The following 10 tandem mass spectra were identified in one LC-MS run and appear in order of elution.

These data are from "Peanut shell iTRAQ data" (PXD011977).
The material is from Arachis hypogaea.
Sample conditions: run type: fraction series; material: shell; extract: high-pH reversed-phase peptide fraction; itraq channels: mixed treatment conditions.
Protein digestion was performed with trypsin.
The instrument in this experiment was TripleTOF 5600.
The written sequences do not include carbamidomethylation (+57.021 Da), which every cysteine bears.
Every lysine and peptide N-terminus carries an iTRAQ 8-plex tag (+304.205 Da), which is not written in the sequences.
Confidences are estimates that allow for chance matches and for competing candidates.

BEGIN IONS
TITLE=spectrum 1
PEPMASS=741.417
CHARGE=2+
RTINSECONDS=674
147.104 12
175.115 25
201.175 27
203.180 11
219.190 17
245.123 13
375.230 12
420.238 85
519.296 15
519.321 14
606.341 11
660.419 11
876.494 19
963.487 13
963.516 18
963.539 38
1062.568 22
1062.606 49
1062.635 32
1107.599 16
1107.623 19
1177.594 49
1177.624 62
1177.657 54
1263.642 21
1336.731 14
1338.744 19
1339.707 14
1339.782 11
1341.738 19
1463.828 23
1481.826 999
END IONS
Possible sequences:
- DVSSESVVISR: 90%
Bond coverage: 4 of 10
Ions assigned: 375.230 [y3], 876.494 [y8], 963.516 [y9], 1062.568 [y10], 420.238 [b1], 606.341 [b3], 1107.599 [b8], 245.123 [y2-NH3]

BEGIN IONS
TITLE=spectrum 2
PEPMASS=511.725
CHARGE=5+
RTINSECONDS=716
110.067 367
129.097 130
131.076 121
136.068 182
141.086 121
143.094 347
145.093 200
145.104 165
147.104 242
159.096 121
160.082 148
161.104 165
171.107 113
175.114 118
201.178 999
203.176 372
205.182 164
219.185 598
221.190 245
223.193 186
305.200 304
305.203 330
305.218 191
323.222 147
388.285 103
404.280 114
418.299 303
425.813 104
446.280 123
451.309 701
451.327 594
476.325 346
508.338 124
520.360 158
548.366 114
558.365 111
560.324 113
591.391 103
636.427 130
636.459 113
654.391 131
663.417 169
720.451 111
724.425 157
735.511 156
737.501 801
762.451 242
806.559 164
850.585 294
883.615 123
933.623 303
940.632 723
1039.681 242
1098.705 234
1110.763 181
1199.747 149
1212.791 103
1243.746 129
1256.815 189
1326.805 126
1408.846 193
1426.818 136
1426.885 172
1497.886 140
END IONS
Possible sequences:
- KITFTGSTAVGKK: 99%
Bond coverage: 10 of 12
Ions assigned: 451.327 [y1], 883.615 [y2], 940.632 [y3], 520.360 [y4++], 1110.763 [y5], 737.501 [b1], 850.585 [b2], 476.325 [b3++], 1098.705 [b4], 1199.747 [b5], 720.451 [y9-NH3++], 933.623 [b3-H2O], 1326.805 [b7-NH3], 663.417 [b7-H2O++], 1426.818 [b8-H2O], 1497.886 [b9-H2O]

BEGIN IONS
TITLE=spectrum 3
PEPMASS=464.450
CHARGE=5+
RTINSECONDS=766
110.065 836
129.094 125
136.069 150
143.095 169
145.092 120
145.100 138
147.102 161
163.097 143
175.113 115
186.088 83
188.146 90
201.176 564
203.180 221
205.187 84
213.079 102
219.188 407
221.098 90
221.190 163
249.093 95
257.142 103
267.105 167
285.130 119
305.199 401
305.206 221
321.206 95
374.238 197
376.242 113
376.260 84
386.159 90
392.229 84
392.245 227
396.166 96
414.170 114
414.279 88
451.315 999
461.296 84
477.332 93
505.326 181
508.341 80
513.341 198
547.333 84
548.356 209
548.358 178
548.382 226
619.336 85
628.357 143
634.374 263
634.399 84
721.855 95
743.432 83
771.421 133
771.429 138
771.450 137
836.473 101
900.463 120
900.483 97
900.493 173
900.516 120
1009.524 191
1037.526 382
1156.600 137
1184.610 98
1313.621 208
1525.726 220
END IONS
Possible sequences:
- SIEHEHFEETLNPK: 99%
Bond coverage: 10 of 13
Ions assigned: 451.315 [y1], 392.245 [b1], 505.326 [b2], 634.374 [b3], 771.429 [b4], 900.463 [b5], 1037.526 [b6], 1184.610 [b7], 1313.621 [b8], 721.855 [b9++], 1525.726 [b10-H2O], 477.332 [a2], 743.432 [a4], 1156.600 [a7]

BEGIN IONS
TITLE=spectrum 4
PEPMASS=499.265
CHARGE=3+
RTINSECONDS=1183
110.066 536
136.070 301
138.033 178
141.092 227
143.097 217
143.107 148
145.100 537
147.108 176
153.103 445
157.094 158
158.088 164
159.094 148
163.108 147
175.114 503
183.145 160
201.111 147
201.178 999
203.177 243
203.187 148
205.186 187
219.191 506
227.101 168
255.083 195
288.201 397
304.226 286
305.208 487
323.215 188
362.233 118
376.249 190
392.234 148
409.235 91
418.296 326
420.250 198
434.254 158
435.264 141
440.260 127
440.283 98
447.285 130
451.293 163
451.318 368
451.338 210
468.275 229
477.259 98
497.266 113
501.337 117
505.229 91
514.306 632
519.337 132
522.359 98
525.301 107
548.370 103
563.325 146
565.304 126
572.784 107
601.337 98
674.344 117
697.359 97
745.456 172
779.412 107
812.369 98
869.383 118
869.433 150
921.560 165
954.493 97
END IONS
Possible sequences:
- YGGDDGLPELR: 90%
Bond coverage: 7 of 10
Ions assigned: 288.201 [y2], 514.306 [y4], 468.275 [b1], 525.301 [b2], 697.359 [b4], 812.369 [b5], 869.383 [b6], 497.266 [y4-NH3], 440.283 [a1]

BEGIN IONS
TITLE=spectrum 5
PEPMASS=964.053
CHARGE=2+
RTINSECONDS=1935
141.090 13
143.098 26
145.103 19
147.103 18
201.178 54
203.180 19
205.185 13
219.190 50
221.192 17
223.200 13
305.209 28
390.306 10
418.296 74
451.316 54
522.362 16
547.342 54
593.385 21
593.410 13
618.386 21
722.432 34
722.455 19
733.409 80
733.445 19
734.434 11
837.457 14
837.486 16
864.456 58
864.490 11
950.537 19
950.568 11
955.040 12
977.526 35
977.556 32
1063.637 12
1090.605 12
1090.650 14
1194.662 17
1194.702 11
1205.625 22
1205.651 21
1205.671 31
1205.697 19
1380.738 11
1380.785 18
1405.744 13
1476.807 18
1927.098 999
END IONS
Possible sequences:
- LEADMLLDEAAK: 99%
Bond coverage: 11 of 11
Ions assigned: 451.316 [y1], 522.362 [y2], 593.385 [y3], 722.432 [y4], 837.457 [y5], 950.537 [y6], 1063.637 [y7], 1194.662 [y8], 1380.738 [y10], 418.296 [b1], 547.342 [b2], 618.386 [b3], 733.409 [b4], 864.456 [b5], 977.526 [b6], 1090.605 [b7], 1205.651 [b8], 1405.744 [b10], 390.306 [a1], 955.040 [parent-H2O++]

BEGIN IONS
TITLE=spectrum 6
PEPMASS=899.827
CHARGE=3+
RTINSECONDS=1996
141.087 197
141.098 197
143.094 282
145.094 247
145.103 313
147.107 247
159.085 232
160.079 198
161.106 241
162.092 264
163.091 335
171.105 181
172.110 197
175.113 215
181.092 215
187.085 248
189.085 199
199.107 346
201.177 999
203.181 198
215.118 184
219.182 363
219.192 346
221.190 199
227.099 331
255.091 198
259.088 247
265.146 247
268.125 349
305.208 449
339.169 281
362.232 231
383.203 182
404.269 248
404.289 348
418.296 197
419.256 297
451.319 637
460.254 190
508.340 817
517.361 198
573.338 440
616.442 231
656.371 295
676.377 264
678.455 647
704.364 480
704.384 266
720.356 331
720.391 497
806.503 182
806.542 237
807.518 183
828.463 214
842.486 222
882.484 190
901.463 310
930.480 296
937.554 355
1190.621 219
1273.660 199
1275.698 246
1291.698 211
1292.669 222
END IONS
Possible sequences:
- GGPGMPEM[Oxidation]LTPTSAIMGAGLGK: 85%
Bond coverage: 10 of 21
Ions assigned: 451.319 [y1], 508.340 [y2], 678.455 [y4], 806.503 [y6], 937.554 [y7], 362.232 [b1], 419.256 [b2], 573.338 [b4], 704.364 [b5], 930.480 [b7], 676.377 [a5]

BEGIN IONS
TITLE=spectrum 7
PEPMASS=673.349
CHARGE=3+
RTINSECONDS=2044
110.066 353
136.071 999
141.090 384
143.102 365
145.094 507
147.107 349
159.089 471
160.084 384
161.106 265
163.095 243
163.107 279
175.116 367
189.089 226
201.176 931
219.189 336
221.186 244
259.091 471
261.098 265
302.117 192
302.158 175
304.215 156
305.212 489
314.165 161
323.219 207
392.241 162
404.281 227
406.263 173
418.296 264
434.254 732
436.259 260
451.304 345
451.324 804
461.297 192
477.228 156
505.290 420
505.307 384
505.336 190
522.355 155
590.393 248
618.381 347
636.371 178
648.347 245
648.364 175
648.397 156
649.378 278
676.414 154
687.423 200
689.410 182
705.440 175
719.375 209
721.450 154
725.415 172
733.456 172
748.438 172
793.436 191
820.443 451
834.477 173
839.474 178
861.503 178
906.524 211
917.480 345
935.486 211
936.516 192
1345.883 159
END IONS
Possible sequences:
- EALSSSGFDTASLWSR: 90%
Bond coverage: 7 of 15
Ions assigned: 175.116 [y1], 648.347 [y5], 719.375 [y6], 820.443 [y7], 434.254 [b1], 505.290 [b2], 618.381 [b3], 406.263 [a1], 590.393 [a3], 159.089 [imm W], 305.212 [whole tag]

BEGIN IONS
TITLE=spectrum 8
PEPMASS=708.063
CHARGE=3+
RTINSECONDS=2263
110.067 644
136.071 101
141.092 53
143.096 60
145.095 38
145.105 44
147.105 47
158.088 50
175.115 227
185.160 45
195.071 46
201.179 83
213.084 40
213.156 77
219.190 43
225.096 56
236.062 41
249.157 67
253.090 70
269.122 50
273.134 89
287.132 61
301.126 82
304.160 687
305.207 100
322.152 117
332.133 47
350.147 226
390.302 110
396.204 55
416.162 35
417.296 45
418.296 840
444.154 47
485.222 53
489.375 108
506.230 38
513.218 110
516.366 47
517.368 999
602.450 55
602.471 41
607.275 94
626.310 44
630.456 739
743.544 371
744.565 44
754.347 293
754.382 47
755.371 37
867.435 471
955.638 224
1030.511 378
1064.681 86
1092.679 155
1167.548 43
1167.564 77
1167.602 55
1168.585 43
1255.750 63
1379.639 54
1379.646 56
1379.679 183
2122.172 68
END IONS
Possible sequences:
- LVIIPDHYIFTSDER: 99%
Bond coverage: 11 of 14
Ions assigned: 304.160 [y2], 506.230 [y4], 607.275 [y5], 754.347 [y6], 867.435 [y7], 1030.511 [y8], 1167.548 [y9], 1379.639 [y11], 418.296 [b1], 517.368 [b2], 630.456 [b3], 743.544 [b4], 955.638 [b6], 1092.679 [b7], 1255.750 [b8], 287.132 [y2-NH3], 390.302 [a1], 489.375 [a2], 602.450 [a3], 2122.172 [parent], 350.147 [int. PDH], 416.162 [int. DHY], 513.218 [int. PDHY]

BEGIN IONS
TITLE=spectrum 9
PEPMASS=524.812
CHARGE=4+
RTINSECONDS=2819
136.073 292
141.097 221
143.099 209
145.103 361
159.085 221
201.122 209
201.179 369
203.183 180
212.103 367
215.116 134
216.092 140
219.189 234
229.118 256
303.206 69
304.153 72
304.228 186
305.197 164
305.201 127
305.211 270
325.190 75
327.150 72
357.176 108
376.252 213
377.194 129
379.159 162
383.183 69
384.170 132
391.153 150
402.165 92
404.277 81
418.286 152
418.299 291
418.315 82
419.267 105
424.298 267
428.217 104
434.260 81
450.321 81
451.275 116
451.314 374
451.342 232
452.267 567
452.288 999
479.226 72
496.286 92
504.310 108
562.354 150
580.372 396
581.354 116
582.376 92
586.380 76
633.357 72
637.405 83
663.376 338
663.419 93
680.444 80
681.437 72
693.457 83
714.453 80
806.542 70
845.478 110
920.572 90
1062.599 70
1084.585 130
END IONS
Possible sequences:
- FPNISAGAIDLLEK: 99%
Bond coverage: 5 of 13
Ions assigned: 580.372 [y2], 693.457 [y3], 806.542 [y4], 452.288 [b1], 1062.599 [b8], 562.354 [y2-H2O], 424.298 [a1], 325.190 [int. PNI]

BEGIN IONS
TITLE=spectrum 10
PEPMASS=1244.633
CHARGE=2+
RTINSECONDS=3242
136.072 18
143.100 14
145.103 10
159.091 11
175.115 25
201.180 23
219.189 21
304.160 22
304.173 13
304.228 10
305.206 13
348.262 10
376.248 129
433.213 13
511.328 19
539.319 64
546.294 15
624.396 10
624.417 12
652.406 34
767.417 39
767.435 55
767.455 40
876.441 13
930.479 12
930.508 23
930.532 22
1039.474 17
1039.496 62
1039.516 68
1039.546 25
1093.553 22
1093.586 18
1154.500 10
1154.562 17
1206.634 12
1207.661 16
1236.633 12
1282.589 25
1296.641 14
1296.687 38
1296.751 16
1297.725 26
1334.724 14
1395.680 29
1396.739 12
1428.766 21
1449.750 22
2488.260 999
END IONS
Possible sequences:
- AYLDYYLQDYSGWLEER: 99%
Bond coverage: 12 of 16
Ions assigned: 175.115 [y1], 304.160 [y2], 546.294 [y4], 1039.474 [y8], 1154.500 [y9], 1282.589 [y10], 1395.680 [y11], 376.248 [b1], 539.319 [b2], 652.406 [b3], 767.417 [b4], 930.479 [b5], 1093.553 [b6], 1206.634 [b7], 511.328 [a2], 624.396 [a3], 159.091 [imm W]